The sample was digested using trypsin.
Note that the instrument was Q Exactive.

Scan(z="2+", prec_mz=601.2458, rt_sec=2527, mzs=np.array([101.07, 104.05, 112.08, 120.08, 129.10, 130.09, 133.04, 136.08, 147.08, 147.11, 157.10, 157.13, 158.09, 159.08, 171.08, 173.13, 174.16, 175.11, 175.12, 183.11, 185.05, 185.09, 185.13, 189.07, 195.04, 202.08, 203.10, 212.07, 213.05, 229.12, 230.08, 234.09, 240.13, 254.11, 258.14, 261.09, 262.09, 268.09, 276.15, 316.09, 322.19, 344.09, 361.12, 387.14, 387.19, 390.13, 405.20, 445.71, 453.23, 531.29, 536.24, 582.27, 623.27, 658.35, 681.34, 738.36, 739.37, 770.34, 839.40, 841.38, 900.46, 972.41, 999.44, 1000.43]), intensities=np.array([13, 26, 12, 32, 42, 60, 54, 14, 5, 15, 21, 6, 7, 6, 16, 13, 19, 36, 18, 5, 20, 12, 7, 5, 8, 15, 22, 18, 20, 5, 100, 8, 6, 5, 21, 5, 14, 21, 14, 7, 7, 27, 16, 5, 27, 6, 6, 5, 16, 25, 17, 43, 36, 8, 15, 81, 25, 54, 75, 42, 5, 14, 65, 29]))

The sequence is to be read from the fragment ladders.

The precursor ion (m/z 601.2458, charge 2+) has a neutral mass of 1200.477 Da.

Series: y; read from: C-terminus; start: water plus a proton (19.018):
y1 147.11: +128.09 = K
y2 276.15: +129.04 = E
y3 405.20: +129.05 = E
y4 536.24: +131.04 = M
y5 623.27: +87.03 = S
y6 770.34: +147.07 = F
y7 841.38: +71.04 = A
y8 972.41: +131.03 = M
Mass difference, last y ion to MH+: 229.07 = a gap (could be D + N, in either order)

b series (read from the N-terminus; start 1.007, a proton):
b2 230.08: +229.07 = a gap (could be D + N, in either order)
b3 361.12: +131.04 = M

Result: [gap 229.07]MAFSMEEK, incomplete where a mass is shown.

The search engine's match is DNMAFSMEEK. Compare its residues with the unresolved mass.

229.07 Da is DN, whose residues add up to 229.070.
Whole peptide: calculated 1200.479 Da, measured 1200.477.

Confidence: confident, 99%
Assigned peaks:
y1 +K 147.11
y2 +E 276.15
y3 +E 405.20
y4 +M 536.24
y5 +S 623.27
y6 +F 770.34
y7 +A 841.38
y8 +M 972.41
b2 +DN 230.08
b3 +M 361.12
y1-H2O 129.10
y1-NH3 130.09
y2-H2O 258.14
y3-H2O 387.19
b2-H2O 212.07
b2-NH3 213.05
b3-NH3 344.09
a2 202.08
MEE internal 390.13
imm. M 104.05
imm. F 120.08
Looks chimeric with: TTC(+57.02)TGVEMFR, charge 2, m/z 601.27; its peaks: y1 175.12, b2 203.10, y2 322.19, y3 453.23, y4 582.27, y5 681.34, y6 738.36, y7 839.40, y8 999.44